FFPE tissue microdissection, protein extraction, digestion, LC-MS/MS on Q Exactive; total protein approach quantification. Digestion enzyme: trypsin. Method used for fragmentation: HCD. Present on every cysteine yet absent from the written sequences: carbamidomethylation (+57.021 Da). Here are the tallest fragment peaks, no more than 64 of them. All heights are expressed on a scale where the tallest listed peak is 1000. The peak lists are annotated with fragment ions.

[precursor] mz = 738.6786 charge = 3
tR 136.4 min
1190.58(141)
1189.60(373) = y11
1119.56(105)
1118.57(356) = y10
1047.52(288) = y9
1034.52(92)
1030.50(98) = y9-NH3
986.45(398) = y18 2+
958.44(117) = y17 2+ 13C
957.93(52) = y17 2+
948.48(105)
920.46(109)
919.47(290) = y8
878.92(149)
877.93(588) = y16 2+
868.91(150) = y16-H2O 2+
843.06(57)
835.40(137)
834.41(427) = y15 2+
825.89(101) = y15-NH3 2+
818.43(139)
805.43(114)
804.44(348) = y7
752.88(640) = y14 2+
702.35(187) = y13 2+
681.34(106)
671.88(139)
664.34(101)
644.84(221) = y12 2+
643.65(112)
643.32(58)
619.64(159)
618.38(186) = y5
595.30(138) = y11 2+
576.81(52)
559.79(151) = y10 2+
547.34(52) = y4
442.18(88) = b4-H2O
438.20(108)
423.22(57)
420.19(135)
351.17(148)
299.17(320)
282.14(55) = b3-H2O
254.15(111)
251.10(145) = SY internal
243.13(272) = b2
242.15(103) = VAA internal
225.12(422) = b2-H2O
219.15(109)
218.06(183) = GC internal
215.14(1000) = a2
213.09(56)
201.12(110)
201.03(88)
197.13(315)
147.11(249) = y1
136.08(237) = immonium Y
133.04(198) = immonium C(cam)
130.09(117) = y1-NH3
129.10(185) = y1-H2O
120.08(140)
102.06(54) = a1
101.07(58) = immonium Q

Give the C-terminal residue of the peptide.
Lysine (K)

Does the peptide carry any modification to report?
None to report.

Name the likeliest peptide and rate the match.
1. ELGCSYTDVAAQDGEAMLRK, very high

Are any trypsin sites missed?
1 skipped, after R19.

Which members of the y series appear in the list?
y1, y4, y5, y7, y8, y9, y10, y11, y12, y13, y14, y15, y16, y17 and y18.

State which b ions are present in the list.
b2.

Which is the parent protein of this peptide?
Spatacsin (SPG11, Q96JI7), residues 2003 to 2022.